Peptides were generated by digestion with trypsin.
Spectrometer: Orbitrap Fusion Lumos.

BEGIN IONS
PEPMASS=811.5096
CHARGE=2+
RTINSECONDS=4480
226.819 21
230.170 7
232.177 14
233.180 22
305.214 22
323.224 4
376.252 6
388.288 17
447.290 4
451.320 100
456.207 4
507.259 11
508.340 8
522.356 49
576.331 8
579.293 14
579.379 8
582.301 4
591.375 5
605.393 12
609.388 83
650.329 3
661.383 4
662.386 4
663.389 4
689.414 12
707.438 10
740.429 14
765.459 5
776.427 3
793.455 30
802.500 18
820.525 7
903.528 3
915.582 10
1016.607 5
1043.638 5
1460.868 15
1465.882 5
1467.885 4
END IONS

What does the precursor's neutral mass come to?
The expression (m/z − 1.00728) × 2 evaluates to 1621.005 Da.

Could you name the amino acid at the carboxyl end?
Lysine, written K.

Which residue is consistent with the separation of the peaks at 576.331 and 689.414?
Measured gap 113.083 versus residue mass 113.084: a match to leucine or isoleucine (L/I).

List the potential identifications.
- [+304.2071]-AAELLIQAGK[+304.2071] (99%)

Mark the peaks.
ion	m/z
whole tag	305.214
b1	376.252
b2	447.290
y1	451.320
y2	508.340
b3	576.331
y3	579.379
b4	689.414
y4	707.438
b5	802.500
y5	820.525
b6	915.582
b7	1043.638